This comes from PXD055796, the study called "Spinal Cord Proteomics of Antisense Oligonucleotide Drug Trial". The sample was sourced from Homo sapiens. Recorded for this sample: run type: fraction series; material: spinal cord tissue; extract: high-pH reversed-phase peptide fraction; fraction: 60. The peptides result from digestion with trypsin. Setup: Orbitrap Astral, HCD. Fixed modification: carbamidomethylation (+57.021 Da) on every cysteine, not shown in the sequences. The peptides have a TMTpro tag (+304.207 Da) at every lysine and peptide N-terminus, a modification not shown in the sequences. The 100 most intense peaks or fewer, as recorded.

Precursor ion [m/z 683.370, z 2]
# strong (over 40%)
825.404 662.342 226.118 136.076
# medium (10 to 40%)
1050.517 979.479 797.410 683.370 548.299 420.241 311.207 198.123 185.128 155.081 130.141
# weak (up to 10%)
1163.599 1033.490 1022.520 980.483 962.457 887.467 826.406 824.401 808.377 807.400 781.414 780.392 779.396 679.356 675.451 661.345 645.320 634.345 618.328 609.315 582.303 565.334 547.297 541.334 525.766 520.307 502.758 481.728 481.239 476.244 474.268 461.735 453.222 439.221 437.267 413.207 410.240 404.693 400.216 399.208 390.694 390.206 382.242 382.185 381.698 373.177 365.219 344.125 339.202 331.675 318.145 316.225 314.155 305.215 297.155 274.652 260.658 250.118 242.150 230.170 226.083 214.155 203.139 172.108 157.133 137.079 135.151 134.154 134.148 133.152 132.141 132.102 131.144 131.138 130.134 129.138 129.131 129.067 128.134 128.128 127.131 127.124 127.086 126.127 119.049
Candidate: DQNYPGAIAI
Probability: 99%
Modified residues: only the fixed ones; Formula: C55[13C]7H97N13[15N]2O19; Share of listed intensity explained: 79%; Protein: Protease 1 (P15636); Organism: Achromobacter lyticus; Measured neutral mass: 1364.725 Da; Stretches of unproven order: P5-G6, A9-I10
Annotated peaks: 662.342 -> b3; 825.404 -> b4; 136.076 -> immonium Y; 226.118 -> int. PGA; 155.081 -> int. PG; 797.410 -> a4; 130.141 -> reporter ion; 1050.517 -> b7; 420.241 -> b1; 548.299 -> b2; 979.479 -> b6; 683.370 -> parent^2; 185.128 -> y2-H2O; 203.139 -> y2; 128.128 -> reporter ion; 339.202 -> int. PGAI; 1022.520 -> a7; 129.131 -> reporter ion; 134.148 -> reporter ion; 634.345 -> a3; 410.240 -> int. PGAIA; 126.127 -> reporter ion; 135.151 -> reporter ion; 808.377 -> b4-NH3; 130.134 -> reporter ion; 134.154 -> reporter ion; 129.138 -> reporter ion; 131.144 -> reporter ion; 645.320 -> b3-NH3; 807.400 -> b4-H2O; 541.334 -> y6; 127.131 -> reporter ion; 128.134 -> reporter ion; 131.138 -> reporter ion; 132.141 -> reporter ion; 1033.490 -> b7-NH3; 305.215 -> intact tag; 520.307 -> a2; 962.457 -> b6-NH3; 1163.599 -> b8; 127.124 -> reporter ion; 318.145 -> int. YPG; 137.079 -> immonium Y iso1; 826.406 -> b4 iso1; 127.086 -> int. PG-CO; 242.150 -> int. GAI; 133.152 -> reporter ion; 129.067 -> int. GA; 316.225 -> y3; 980.483 -> b6 iso1